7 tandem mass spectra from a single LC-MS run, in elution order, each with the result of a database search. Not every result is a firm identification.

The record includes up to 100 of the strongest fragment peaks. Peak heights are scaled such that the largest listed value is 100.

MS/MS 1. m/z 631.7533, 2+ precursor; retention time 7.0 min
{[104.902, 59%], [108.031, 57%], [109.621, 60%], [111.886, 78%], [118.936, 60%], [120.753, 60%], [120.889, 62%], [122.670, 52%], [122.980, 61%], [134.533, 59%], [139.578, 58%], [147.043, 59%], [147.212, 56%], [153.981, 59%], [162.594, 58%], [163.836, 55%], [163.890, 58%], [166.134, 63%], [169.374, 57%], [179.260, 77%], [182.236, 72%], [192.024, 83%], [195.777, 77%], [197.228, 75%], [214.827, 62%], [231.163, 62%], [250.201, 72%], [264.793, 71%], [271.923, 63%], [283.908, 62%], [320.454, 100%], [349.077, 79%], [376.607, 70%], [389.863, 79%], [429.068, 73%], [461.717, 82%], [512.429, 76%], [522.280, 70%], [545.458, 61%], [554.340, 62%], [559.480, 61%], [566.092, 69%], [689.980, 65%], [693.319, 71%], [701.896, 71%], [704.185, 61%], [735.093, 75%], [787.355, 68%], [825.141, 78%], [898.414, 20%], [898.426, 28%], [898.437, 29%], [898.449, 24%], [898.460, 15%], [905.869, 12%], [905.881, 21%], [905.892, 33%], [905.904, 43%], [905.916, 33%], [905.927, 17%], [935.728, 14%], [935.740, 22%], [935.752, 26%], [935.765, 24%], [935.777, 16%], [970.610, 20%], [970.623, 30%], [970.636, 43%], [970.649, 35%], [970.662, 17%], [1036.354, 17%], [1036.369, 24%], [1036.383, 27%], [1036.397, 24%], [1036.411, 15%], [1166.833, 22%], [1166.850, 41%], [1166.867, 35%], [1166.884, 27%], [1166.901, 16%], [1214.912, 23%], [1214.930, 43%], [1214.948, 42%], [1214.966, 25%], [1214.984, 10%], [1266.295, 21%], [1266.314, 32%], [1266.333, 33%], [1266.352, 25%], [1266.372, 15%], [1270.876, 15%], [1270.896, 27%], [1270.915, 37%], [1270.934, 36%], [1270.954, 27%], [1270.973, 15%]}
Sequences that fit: no confident match

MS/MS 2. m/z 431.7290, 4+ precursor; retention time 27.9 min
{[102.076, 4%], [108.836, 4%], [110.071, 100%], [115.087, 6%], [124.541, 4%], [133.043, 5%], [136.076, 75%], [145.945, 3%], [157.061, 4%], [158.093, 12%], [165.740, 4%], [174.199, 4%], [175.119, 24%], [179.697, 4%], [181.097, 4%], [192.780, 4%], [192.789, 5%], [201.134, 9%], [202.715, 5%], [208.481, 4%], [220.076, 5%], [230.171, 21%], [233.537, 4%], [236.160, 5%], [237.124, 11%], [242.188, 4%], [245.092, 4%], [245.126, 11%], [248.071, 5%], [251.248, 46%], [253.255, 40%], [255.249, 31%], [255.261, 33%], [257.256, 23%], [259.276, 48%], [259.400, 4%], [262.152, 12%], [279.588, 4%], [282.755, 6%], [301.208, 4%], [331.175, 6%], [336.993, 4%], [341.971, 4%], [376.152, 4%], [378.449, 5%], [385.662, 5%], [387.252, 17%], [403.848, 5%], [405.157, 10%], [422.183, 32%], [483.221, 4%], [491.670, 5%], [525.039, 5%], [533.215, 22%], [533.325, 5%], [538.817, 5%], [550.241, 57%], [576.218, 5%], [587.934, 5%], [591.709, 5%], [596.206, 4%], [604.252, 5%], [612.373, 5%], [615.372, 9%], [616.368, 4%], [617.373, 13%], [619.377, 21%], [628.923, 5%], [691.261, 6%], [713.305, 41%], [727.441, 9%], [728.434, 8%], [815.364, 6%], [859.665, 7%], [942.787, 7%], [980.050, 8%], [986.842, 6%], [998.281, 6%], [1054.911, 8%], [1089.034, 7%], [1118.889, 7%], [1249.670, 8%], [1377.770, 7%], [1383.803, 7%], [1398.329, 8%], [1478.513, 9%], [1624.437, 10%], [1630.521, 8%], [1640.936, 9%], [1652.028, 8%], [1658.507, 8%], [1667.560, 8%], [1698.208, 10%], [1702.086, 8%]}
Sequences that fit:
  (+229.16)-AK(+229.16)DHTYQC(+57.02)SR | very strong
Elemental formula: C67[13C]8H120N20[15N]2O22S
Theoretical neutral mass: 1722.8877 Da
Assigned peaks:
  110.071 imm. H
  133.043 imm. C(cam)
  136.076 imm. Y
  158.093 y1-NH3
  175.119 y1
  230.171 cleaved tag
  245.126 y2-NH3
  262.152 y2
  301.208 b1
  387.252 b3²⁺
  405.157 y3-NH3
  422.183 y3
  533.215 y4-NH3
  550.241 y4
  713.305 y5

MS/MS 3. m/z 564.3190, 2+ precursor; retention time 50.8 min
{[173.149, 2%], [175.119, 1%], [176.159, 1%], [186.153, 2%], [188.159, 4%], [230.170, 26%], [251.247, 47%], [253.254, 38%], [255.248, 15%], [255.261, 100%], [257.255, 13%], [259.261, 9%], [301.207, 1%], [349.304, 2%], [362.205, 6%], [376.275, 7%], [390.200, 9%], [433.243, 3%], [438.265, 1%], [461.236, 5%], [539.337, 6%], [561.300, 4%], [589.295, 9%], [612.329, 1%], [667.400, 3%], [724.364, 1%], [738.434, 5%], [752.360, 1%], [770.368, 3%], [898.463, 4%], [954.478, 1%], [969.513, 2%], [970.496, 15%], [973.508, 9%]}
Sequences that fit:
  (+42.01)-FIGTQYK(+229.16) | very weak
Assigned peaks:
  230.170 cleaved tag
  376.275 y1
  433.243 a4
  461.236 b4
  539.337 y2
  561.300 a5
  589.295 b5
  667.400 y3
  724.364 a6
  752.360 b6

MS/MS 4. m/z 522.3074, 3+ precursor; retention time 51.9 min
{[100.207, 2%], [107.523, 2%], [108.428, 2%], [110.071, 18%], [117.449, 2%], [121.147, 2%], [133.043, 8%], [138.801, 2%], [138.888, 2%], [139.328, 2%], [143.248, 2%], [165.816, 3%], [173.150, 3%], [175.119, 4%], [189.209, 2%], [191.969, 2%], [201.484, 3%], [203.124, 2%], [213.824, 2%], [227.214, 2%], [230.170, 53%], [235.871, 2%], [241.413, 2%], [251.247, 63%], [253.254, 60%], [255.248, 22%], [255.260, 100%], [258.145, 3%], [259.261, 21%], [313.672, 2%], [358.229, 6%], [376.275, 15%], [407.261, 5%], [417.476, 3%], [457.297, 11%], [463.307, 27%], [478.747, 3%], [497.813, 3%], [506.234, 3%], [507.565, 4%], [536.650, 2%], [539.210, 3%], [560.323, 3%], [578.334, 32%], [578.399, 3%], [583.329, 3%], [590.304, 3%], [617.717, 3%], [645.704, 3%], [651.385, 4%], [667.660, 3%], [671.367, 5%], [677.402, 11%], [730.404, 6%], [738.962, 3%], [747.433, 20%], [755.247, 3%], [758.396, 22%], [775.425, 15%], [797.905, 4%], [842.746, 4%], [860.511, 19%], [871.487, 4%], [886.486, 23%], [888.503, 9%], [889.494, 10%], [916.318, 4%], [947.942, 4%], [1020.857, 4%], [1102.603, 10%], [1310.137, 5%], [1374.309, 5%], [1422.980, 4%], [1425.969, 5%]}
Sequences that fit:
  (+229.16)-RTGSGSIVDSK(+229.16) | strong
Elemental formula: C60[13C]8H119N17[15N]2O22
Theoretical neutral mass: 1563.8986 Da
Assigned peaks:
  230.170 cleaved tag
  258.145 internal GSI
  376.275 y1
  463.307 y2
  560.323 y3-H2O
  578.334 y3
  671.367 b5-NH3
  677.402 y4
  747.433 a6
  758.396 b6-NH3
  775.425 b6
  860.511 a7
  871.487 b7-NH3
  888.503 b7
  1102.603 b9

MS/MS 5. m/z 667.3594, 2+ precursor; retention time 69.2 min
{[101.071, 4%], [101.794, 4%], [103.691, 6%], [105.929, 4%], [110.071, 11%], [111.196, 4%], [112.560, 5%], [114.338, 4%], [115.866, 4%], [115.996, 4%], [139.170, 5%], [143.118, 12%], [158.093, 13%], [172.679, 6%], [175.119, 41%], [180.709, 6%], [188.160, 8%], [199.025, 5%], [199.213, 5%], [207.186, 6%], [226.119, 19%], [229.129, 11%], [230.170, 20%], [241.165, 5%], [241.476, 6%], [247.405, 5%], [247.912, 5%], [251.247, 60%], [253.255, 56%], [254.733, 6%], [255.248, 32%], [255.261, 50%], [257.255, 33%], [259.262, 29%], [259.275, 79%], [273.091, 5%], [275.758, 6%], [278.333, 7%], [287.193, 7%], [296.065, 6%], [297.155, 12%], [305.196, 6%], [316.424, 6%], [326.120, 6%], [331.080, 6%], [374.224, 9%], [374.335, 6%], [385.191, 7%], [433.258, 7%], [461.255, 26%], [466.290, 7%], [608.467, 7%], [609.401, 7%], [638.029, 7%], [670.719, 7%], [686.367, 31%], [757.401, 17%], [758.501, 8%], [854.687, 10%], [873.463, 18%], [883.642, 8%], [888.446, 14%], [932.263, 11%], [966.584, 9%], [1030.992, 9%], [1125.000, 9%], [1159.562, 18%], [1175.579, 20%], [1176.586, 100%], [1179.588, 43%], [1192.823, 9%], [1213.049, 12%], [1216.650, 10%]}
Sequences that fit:
  (+229.16)-GSSPQAMSLAR | strong
Elemental formula: C52[13C]4H97N16[15N]O18S
Theoretical neutral mass: 1332.7023 Da
Assigned peaks:
  101.071 imm. Q
  158.093 y1-NH3
  175.119 y1
  229.129 y2-NH3
  230.170 cleaved tag
  287.193 b1
  374.224 b2
  433.258 a3
  461.255 b3
  686.367 b5
  757.401 b6
  873.463 y8
  888.446 b7

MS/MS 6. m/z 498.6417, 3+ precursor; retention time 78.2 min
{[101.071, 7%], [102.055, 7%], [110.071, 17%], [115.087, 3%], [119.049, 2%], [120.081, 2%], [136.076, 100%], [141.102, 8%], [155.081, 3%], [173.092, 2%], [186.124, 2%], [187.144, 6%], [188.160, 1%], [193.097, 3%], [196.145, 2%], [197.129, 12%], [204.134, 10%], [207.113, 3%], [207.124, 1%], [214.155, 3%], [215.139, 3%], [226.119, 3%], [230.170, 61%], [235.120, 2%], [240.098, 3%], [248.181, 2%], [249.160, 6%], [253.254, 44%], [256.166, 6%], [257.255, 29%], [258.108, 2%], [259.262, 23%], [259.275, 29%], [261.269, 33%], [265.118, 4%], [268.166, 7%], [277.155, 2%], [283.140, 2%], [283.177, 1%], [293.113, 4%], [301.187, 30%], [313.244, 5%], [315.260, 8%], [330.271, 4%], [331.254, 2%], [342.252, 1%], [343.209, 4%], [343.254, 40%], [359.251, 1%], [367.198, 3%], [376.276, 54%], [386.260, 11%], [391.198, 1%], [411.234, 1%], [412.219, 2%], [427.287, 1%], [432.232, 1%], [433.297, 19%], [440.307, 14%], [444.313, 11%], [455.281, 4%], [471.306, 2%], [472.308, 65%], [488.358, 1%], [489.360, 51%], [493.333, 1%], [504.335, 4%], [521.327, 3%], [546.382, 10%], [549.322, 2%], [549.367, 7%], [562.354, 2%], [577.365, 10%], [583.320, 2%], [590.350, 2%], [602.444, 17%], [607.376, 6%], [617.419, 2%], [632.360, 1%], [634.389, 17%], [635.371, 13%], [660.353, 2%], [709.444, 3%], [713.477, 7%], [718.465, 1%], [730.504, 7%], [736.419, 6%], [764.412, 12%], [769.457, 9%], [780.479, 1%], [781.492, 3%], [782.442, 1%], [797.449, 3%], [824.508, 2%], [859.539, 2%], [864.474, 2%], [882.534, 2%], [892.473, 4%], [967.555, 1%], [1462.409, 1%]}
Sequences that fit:
  (+229.16)-IEYEQIIK(+229.16) | strong
Elemental formula: C64[13C]8H118N12[15N]2O19
Theoretical neutral mass: 1492.8907 Da
Assigned peaks:
  101.071 imm. Q
  102.055 imm. E
  136.076 imm. Y
  230.170 cleaved tag
  315.260 a1
  343.254 b1
  359.251 y1-NH3
  376.276 y1
  489.360 y2
  602.444 y3
  713.477 y4-NH3
  730.504 y4
  859.539 y5

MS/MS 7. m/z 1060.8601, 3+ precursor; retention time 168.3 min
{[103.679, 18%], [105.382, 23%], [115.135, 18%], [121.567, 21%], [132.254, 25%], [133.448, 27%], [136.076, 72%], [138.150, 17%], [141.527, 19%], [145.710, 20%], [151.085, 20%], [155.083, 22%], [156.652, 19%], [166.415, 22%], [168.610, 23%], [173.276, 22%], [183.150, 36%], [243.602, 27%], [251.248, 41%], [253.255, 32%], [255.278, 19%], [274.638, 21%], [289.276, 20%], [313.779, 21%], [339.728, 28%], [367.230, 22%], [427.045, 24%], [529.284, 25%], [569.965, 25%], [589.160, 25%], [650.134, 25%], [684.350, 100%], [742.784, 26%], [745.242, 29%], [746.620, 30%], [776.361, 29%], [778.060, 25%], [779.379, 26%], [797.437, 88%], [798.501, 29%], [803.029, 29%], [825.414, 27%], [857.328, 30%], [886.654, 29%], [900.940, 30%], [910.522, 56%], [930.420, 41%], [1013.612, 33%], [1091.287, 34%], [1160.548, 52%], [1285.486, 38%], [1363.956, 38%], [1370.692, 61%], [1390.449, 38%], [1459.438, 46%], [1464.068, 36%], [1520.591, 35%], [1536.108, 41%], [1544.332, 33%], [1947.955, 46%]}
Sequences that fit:
  (+229.16)-HTSELLSSVYEDYGPITSFTGYESLR | strong
Elemental formula: C140[13C]4H215N32[15N]O48
Theoretical neutral mass: 3179.5502 Da
Assigned peaks:
  136.076 imm. Y
  367.230 b1
  684.350 b4
  797.437 b5
  825.414 y7
  910.522 b6
  1160.548 y10
  1370.692 y12

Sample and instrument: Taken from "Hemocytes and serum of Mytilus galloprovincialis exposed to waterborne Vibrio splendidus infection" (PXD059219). Organism of origin: Mytilus galloprovincialis. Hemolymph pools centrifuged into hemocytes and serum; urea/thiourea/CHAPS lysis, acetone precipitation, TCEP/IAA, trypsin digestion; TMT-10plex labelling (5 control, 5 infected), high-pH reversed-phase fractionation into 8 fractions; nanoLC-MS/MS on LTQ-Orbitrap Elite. Conditions of this sample: run type: fraction series; material: hemocytes; tmt mix: 5 control and 5 Vibrio splendidus infected pools; fraction: high pH fraction 5. Digested with trypsin. Tandem mass spectra were obtained on LTQ Orbitrap Elite.